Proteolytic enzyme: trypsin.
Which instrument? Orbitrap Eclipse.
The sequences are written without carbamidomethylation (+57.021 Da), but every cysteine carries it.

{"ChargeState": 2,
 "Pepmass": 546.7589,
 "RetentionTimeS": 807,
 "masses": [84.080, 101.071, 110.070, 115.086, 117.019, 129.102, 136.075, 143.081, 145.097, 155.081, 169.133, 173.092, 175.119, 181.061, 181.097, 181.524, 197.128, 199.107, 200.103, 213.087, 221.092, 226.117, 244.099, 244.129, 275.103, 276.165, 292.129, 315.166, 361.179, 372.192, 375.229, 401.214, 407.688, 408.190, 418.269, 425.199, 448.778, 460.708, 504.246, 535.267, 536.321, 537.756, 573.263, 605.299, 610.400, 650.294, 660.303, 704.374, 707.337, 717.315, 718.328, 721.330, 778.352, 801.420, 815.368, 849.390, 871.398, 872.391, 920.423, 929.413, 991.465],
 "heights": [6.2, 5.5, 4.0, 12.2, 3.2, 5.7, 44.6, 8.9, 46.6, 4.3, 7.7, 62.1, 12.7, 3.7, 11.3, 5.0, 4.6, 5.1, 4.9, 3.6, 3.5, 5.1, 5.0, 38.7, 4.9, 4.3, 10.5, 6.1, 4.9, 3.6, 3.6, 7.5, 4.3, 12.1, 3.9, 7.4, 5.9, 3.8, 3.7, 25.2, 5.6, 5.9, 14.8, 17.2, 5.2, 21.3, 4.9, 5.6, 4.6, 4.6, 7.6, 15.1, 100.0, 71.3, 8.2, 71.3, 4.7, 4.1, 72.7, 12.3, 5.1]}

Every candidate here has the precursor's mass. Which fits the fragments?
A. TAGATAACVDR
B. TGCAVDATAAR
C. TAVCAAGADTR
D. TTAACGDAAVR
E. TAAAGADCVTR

E, peptide TAAAGADCVTR.

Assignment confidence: confident
Fragment annotation: 175.119 is y1 +R; 276.165 is y2 +T; 375.229 is y3 +V; 535.267 is y4 +C; 650.294 is y5 +D; 721.330 is y6 +A; 778.352 is y7 +G; 849.390 is y8 +A; 425.199 is y8^2+; 920.423 is y9 +A; 991.465 is y10 +A; 173.092 is b2 +TA; 244.129 is b3 +A; 315.166 is b4 +A; 372.192 is b5 +G; 155.081 is b2-18; 226.117 is b3-18; 145.097 is a2; 537.756 is prec-18^2+; 115.086 is AA-28 internal; 143.081 is AA internal; 200.103 is AAG internal